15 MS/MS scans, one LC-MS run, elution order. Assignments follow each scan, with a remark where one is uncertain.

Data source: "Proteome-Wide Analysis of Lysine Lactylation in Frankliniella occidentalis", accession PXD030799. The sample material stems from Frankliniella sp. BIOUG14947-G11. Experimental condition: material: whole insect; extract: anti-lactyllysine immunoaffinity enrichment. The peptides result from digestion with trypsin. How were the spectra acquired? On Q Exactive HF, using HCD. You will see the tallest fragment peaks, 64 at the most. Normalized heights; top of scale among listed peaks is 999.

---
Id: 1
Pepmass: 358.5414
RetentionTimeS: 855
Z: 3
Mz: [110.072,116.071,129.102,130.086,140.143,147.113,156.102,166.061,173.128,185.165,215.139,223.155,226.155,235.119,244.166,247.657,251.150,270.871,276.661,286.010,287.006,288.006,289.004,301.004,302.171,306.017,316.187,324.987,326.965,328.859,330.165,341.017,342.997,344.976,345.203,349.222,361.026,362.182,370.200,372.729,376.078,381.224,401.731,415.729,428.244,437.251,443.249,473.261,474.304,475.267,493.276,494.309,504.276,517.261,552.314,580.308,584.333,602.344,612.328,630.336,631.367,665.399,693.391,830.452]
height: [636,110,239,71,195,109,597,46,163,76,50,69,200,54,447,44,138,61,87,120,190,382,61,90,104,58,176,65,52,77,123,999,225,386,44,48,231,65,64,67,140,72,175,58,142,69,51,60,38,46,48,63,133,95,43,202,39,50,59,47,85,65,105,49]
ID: K[Lactyl]EIHIHPK
How sure: good, 90%
Next best: n/a
Monoisotopic mass: 1072.6029 Da
Error: -0.5 ppm
Intensity explained: 38%
Precursor neutral mass: 1072.602 Da
Fragment ions: y1 (147.113) | y2 (244.166) | y3 (381.224) | y4 (494.309) | y4++ (247.657) | y5 (631.367) | y5++ (316.187) | y6++ (372.729) | y7++ (437.251) | b2 (330.165) | b3 (443.249) | b4 (580.308) | b5 (693.391) | b6 (830.452) | b6++ (415.729) | y1-H2O (129.102) | y1-NH3 (130.086) | y2-H2O (226.155) | y7-H2O++ (428.244) | a1 (173.128) | a2 (302.171) | a4 (552.314) | a5 (665.399) | int(EIHI) (493.276) | H immonium (110.072)

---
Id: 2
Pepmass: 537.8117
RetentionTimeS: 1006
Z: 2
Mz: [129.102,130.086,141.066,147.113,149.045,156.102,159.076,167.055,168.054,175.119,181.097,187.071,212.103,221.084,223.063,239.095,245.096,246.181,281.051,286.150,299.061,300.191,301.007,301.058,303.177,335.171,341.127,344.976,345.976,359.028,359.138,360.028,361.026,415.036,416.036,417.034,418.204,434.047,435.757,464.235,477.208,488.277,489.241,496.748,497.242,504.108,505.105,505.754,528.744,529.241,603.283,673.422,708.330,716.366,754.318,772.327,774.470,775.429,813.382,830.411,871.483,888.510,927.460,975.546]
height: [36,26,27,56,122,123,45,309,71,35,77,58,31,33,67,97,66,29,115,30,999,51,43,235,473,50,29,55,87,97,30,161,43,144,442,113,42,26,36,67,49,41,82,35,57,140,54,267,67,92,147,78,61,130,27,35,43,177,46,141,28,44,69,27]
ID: VK[Lactyl]STQALQK
How sure: tentative, 40%
Next best: n/a
Precursor neutral mass: 1073.609 Da
Fragment ions: y1 (147.113) | y7 (775.429) | y8 (975.546) | b2 (300.191) | y1-H2O (129.102) | y1-NH3 (130.086)

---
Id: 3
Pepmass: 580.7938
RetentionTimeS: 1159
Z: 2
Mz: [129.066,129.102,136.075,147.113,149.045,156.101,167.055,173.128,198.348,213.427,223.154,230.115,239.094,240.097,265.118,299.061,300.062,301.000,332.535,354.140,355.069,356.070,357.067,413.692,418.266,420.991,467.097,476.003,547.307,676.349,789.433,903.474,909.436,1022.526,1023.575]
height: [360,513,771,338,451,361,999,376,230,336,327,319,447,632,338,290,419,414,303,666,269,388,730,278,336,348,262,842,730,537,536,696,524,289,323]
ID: EQNLEEAK[Lactyl]K
How sure: good, 90%
Next best: n/a
Monoisotopic mass: 1159.5721 Da
Error: +0.8 ppm
Intensity explained: 33%
Precursor neutral mass: 1159.573 Da
Fragment ions: y1 (147.113) | y3 (418.266) | y4 (547.307) | y5 (676.349) | y6 (789.433) | y7 (903.474) | y1-H2O (129.102) | b2-H2O (240.097) | b3-H2O (354.140) | a2 (230.115)

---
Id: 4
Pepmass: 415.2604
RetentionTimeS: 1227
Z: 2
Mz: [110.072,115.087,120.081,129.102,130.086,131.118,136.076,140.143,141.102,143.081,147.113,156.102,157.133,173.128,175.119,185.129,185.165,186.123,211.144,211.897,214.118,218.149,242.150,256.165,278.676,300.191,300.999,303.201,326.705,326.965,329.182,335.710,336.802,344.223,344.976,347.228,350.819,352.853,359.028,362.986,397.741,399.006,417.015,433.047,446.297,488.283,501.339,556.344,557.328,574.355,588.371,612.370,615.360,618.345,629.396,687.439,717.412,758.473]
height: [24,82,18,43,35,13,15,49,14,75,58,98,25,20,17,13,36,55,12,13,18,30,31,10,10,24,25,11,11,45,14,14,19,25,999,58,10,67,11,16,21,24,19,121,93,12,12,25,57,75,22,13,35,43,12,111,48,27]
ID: K[Lactyl]QVALAK
How sure: tentative, 40%
Next best: AALLSLNK, speculative, 20%
Precursor neutral mass: 828.506 Da
Fragment ions under the best match: y1 (147.113) | y2 (218.149) | y5 (501.339) | y6 (629.396) | b2 (329.182) | b5 (612.370) | y1-H2O (129.102) | y1-NH3 (130.086) | a1 (173.128)

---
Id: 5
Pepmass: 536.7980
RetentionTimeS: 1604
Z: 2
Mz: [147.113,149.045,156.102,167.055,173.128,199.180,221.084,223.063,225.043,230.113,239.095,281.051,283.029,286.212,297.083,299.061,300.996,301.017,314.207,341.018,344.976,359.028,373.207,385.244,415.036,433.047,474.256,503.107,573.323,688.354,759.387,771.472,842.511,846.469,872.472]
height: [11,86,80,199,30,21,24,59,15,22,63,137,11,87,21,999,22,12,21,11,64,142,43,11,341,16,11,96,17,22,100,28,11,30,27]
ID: K[Lactyl]LADVTPEK
How sure: tentative, 40%
Next best: n/a
Precursor neutral mass: 1071.581 Da
Fragment ions: y1 (147.113) | y3 (373.207) | y4 (474.256) | y5 (573.323) | y6 (688.354) | y7 (759.387) | y8 (872.472) | b2 (314.207) | b3 (385.244) | a1 (173.128) | a2 (286.212)

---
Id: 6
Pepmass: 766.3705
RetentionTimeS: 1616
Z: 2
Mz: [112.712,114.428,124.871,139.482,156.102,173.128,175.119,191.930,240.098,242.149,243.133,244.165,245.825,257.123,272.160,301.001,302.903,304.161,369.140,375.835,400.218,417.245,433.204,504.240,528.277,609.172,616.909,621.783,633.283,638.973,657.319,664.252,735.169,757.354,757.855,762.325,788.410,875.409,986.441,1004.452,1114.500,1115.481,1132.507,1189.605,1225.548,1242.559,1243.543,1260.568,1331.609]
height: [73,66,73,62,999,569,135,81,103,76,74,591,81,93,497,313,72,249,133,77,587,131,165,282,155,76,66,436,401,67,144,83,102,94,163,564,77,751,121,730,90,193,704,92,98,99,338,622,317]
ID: K[Lactyl]AQQELEEAEER
How sure: good, 90%
Next best: n/a
Monoisotopic mass: 1530.7162 Da
Error: +6.7 ppm
Intensity explained: 75%
Precursor neutral mass: 1530.726 Da
Fragment ions: y1 (175.119) | y2 (304.161) | y3 (433.204) | y4 (504.240) | y5 (633.283) | y6 (762.325) | y7 (875.409) | y8 (1004.452) | y9 (1132.507) | y10 (1260.568) | y11 (1331.609) | b2 (272.160) | b3 (400.218) | b4 (528.277) | b5 (657.319) | y8-H2O (986.441) | y9-H2O (1114.500) | y9-NH3 (1115.481) | y10-H2O (1242.559) | y10-NH3 (1243.543) | y10-H2O++ (621.783) | a1 (173.128) | a2 (244.165) | precursor-H2O++ (757.354) | precursor-NH3++ (757.855) | int(EL) (243.133) | int(QQ) (257.123)

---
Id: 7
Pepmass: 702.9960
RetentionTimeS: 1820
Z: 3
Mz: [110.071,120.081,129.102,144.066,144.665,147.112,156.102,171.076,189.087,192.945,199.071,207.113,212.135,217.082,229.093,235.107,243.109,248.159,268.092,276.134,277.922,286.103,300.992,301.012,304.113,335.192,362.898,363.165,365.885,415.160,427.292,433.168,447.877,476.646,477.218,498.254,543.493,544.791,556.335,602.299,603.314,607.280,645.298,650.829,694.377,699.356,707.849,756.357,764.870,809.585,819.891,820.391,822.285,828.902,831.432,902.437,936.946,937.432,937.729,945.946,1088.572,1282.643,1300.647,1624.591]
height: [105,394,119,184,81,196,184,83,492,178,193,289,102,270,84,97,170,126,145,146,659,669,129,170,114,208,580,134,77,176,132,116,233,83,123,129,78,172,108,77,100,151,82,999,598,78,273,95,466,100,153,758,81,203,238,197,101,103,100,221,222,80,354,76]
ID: DTSFQNNPDGK[Lactyl]HPVYSTK
How sure: good, 90%
Next best: n/a
Monoisotopic mass: 2105.9654 Da
Error: +0.4 ppm
Intensity explained: 70%
Precursor neutral mass: 2105.966 Da
Fragment ions: y1 (147.112) | y2 (248.159) | y3 (335.192) | y4 (498.254) | y6 (694.377) | y7 (831.432) | y9 (1088.572) | y9++ (544.791) | y10++ (602.299) | y11 (1300.647) | y11++ (650.829) | y12++ (707.849) | y13++ (764.870) | y14++ (828.902) | y15++ (902.437) | y16++ (945.946) | b2 (217.082) | b3 (304.113) | y1-H2O (129.102) | y11-H2O (1282.643) | y13-NH3++ (756.357) | y14-H2O++ (819.891) | y14-NH3++ (820.391) | y16-H2O++ (936.946) | y16-NH3++ (937.432) | b2-H2O (199.071) | b3-H2O (286.103) | b4-H2O (433.168) | a2 (189.087) | int(SF-CO) (207.113) | int(NN) (229.093) | int(SF) (235.107) | int(QN) (243.109) | int(FQ) (276.134) | int(SFQ) (363.165) | int(PDGK[Lactyl]H) (607.280) | H immonium (110.071) | F immonium (120.081)

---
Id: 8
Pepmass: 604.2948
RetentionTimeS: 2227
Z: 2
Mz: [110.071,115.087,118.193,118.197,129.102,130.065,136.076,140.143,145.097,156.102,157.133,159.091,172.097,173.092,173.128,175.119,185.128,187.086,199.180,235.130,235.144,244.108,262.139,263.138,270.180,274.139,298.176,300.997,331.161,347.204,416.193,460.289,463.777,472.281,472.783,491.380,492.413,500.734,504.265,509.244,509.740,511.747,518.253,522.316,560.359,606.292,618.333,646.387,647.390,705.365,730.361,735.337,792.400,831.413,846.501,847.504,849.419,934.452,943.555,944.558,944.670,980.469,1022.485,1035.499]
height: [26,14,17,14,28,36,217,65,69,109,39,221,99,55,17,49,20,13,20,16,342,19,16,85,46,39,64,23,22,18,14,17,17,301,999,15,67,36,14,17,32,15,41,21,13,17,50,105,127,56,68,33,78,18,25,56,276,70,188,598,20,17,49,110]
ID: TAWGSSGK[Lactyl]WR
How sure: good, 85%
Next best: n/a
Monoisotopic mass: 1206.5782 Da
Error: -2.6 ppm
Intensity explained: 20%
Precursor neutral mass: 1206.575 Da
Fragment ions: y1 (175.119) | y4 (618.333) | y5 (705.365) | y6 (792.400) | y7 (849.419) | y8 (1035.499) | y8++ (518.253) | b2 (173.092) | b4 (416.193) | y7-H2O (831.413) | y8-H2O++ (509.244) | y8-NH3++ (509.740) | a2 (145.097) | W immonium (159.091)

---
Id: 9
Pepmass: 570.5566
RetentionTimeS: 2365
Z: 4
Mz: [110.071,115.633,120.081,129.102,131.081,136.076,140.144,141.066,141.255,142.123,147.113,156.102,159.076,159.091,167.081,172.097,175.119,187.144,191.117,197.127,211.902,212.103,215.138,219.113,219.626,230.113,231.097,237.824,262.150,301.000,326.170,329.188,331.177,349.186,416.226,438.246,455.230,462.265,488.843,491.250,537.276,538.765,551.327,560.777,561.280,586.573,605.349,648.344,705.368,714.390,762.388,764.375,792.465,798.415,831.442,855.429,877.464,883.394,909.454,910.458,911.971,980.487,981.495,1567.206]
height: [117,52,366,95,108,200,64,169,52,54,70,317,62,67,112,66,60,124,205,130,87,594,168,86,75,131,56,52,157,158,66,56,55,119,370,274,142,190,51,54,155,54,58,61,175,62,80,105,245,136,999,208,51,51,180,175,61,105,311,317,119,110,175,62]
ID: LTEIINTTHENVK[Lactyl]YLPGHK
How sure: speculative, 35%
Next best: n/a
Precursor neutral mass: 2278.197 Da
Fragment ions: y1 (147.113) | y4 (438.246) | y4++ (219.626) | y5 (551.327) | y6 (714.390) | y13++ (798.415) | y14++ (855.429) | y15++ (911.971) | b2 (215.138) | y1-H2O (129.102) | y6-NH3++ (349.186) | b2-H2O (197.127) | b3-H2O (326.170) | a2 (187.144) | H immonium (110.071) | Y immonium (136.076)

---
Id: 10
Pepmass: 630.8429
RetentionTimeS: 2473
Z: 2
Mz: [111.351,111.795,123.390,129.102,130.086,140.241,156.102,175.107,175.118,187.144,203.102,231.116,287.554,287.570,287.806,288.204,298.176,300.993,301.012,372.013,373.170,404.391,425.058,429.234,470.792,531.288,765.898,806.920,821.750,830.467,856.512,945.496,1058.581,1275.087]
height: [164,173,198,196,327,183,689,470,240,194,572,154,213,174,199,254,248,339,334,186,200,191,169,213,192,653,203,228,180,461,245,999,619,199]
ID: TTLDK[Lactyl]VNELR
How sure: good, 90%
Next best: n/a
Monoisotopic mass: 1259.6721 Da
Error: -0.7 ppm
Intensity explained: 46%
Precursor neutral mass: 1259.671 Da
Fragment ions: y1 (175.118) | y2 (288.204) | y4 (531.288) | y6 (830.467) | y7 (945.496) | y8 (1058.581) | b2 (203.102) | b3-H2O (298.176) | a2 (175.107) | int(LDK[Lactyl]) (429.234)

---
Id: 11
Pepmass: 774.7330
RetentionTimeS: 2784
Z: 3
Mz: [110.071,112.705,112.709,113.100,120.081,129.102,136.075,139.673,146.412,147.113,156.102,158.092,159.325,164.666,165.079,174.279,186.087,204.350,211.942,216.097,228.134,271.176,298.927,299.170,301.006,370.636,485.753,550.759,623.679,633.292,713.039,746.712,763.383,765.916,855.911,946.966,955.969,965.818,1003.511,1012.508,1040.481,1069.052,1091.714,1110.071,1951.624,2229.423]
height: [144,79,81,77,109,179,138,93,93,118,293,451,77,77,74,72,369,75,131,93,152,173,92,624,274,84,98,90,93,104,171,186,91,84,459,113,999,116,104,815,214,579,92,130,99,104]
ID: NALLK[Lactyl]NLEGEKGSLSEYQEK
How sure: tentative, 40%
Next best: n/a
Precursor neutral mass: 2321.177 Da
Fragment ions: y1 (147.113) | y9 (1040.481) | y15++ (855.911) | y16++ (955.969) | y17++ (1012.508) | y18++ (1069.052) | y18+++ (713.039) | b2 (186.087) | b3 (299.170) | y1-H2O (129.102) | y16-H2O++ (946.966) | y17-H2O++ (1003.511) | a2 (158.092) | a3 (271.176) | int(NL) (228.134) | Y immonium (136.075)

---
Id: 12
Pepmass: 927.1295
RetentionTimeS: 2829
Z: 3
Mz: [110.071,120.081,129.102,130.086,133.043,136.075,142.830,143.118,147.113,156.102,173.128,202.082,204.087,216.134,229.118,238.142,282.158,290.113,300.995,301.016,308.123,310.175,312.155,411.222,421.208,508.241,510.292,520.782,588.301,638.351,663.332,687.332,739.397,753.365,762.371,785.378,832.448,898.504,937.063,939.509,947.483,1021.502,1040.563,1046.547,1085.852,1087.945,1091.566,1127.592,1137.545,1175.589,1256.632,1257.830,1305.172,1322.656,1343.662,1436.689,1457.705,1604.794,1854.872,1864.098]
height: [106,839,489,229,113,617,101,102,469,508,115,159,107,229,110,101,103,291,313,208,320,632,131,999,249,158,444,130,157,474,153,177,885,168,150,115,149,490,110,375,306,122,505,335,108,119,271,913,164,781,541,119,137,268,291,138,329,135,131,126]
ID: GSYLSKPVDVEFNSESTK[Lactyl]TQVTYK
How sure: good, 90%
Next best: n/a
Monoisotopic mass: 2778.3600 Da
Error: +2.4 ppm
Intensity explained: 78%
Precursor neutral mass: 2778.367 Da
Fragment ions: y1 (147.113) | y2 (310.175) | y3 (411.222) | y4 (510.292) | y5 (638.351) | y6 (739.397) | y7 (939.509) | y8 (1040.563) | y8++ (520.782) | y9 (1127.592) | y10 (1256.632) | y11 (1343.662) | y12 (1457.705) | y13 (1604.794) | b3 (308.123) | b4 (421.208) | b5 (508.241) | b8 (832.448) | b9 (947.483) | b10 (1046.547) | b11 (1175.589) | b11++ (588.301) | b12 (1322.656) | b13 (1436.689) | b14++ (762.371) | y1-H2O (129.102) | y1-NH3 (130.086) | y11-H2O++ (663.332) | b3-H2O (290.113) | b14-H2O++ (753.365) | int(NS) (202.082) | int(SK) (216.134) | int(VE) (229.118) | int(PVD) (312.155) | int(PVDVEF) (687.332) | F immonium (120.081) | Y immonium (136.075)

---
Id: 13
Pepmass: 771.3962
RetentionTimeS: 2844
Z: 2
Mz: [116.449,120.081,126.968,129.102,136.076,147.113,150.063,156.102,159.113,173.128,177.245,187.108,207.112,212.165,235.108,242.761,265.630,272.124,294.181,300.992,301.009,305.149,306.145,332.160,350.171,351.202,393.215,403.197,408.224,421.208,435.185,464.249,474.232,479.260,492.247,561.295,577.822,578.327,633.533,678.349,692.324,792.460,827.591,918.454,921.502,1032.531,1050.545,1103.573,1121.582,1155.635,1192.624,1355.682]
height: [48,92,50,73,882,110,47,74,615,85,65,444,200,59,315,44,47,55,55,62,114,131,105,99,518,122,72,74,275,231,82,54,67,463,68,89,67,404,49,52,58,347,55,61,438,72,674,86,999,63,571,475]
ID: SVYAAEEK[hydroxyisobutyryl]VAGGFK
How sure: good, 90%
Next best: n/a
Monoisotopic mass: 1540.7773 Da
Error: +0.3 ppm
Intensity explained: 89%
Precursor neutral mass: 1540.778 Da
Fragment ions: y1 (147.113) | y2 (294.181) | y3 (351.202) | y4 (408.224) | y5 (479.260) | y6 (578.327) | y7 (792.460) | y8 (921.502) | y9 (1050.545) | y10 (1121.582) | y10++ (561.295) | y11 (1192.624) | y12 (1355.682) | y12++ (678.349) | b2 (187.108) | b3 (350.171) | b4 (421.208) | b5 (492.247) | y1-H2O (129.102) | y9-H2O (1032.531) | y10-H2O (1103.573) | b3-H2O (332.160) | b4-H2O (403.197) | b5-H2O (474.232) | a2 (159.113) | a4 (393.215) | a5 (464.249) | int(YA-CO) (207.112) | int(YA) (235.108) | int(AAE) (272.124) | int(YAA) (306.145) | int(YAAE) (435.185) | F immonium (120.081) | Y immonium (136.076)

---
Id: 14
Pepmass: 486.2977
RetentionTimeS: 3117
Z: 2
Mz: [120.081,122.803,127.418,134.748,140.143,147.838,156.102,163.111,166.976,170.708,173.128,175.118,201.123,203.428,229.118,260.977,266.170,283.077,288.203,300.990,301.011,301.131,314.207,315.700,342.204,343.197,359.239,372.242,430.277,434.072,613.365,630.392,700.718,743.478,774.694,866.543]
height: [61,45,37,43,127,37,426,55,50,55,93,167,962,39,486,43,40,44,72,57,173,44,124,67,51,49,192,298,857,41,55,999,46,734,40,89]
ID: DLLK[Lactyl]AALR
How sure: good, 90%
Next best: n/a
Monoisotopic mass: 970.5811 Da
Error: -0.3 ppm
Intensity explained: 74%
Precursor neutral mass: 970.581 Da
Fragment ions: y1 (175.118) | y2 (288.203) | y3 (359.239) | y4 (430.277) | y5 (630.392) | y5++ (315.700) | y6 (743.478) | y6++ (372.242) | b2 (229.118) | b3 (342.204) | a2 (201.123) | a3 (314.207) | int(K[Lactyl]AA) (343.197)

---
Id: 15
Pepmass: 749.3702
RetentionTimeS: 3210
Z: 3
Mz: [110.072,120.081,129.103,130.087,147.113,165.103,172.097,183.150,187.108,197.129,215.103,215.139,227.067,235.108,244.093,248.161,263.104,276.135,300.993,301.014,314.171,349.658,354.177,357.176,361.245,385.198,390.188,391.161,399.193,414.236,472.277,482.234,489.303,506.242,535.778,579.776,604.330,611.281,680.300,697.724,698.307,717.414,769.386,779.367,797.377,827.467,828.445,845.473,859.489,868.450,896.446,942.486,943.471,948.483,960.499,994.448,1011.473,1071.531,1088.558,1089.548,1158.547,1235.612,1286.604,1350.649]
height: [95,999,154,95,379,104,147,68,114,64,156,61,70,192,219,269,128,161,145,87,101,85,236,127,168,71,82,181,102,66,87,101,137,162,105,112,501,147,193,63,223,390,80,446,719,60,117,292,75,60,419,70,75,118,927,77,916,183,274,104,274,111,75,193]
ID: K[hydroxyisobutyryl]HQ[Deamidated]ESVVDFQDQIDQLTK isolated at M+1
How sure: good, 85%
Next best: n/a
Monoisotopic mass: 2244.0910 Da
Intensity explained: 56%
Precursor neutral mass: 2245.089 Da (M+1 peak)
Fragment ions: y1 (147.113) | y2 (248.161) | y3 (361.245) | y4 (489.303) | y5 (604.330) | y6 (717.414) | y7 (845.473) | y8 (960.499) | y9 (1088.558) | y11 (1350.649) | y1-H2O (129.103) | y1-NH3 (130.087) | y4-NH3 (472.277) | y7-H2O (827.467) | y7-NH3 (828.445) | y7-H2O++ (414.236) | y8-H2O (942.486) | y8-NH3 (943.471) | y9-NH3 (1071.531) | y9-H2O++ (535.778) | int(SV) (187.108) | int(LT-H2O) (197.129) | int(VD) (215.103) | int(LT) (215.139) | int(DF-CO) (235.108) | int(QD) (244.093) | int(DF) (263.104) | int(FQ) (276.135) | int(VVD) (314.171) | int(DQI) (357.176) | int(DFQ) (391.161) | H immonium (110.072) | F immonium (120.081)